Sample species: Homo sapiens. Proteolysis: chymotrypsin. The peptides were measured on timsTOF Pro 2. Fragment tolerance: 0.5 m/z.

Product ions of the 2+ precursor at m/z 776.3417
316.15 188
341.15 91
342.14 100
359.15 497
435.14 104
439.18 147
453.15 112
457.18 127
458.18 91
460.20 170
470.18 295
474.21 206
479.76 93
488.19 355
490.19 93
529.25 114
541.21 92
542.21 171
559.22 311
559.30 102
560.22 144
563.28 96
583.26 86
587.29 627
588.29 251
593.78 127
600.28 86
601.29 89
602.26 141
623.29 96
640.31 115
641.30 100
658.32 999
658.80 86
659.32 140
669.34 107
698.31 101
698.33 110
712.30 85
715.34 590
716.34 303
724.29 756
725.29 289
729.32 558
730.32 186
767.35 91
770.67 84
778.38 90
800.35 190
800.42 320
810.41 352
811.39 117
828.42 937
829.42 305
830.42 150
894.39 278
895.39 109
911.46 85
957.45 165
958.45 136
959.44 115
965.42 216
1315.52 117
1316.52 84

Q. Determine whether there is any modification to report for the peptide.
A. None to report.

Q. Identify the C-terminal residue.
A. Phenylalanine, i.e. F.

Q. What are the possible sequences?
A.
#1 QESEIAGIENDEAF 99%

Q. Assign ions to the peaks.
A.
724.29 y6
894.39 y8 +GI
965.42 y9 +A
474.21 b4
587.29 b5 +I
658.32 b6 +A
715.34 b7 +G
828.42 b8 +I
957.45 b9 +E
1315.52 b12 +NDE
457.18 b4-NH3
640.31 b6-H2O
698.33 b7-NH3
810.41 b8-H2O
559.30 a5
767.35 parent-H2O(2+)
588.29 b5+i
716.34 b7+i
725.29 y6+i
829.42 b8+i
895.39 y8+i
1316.52 b12+i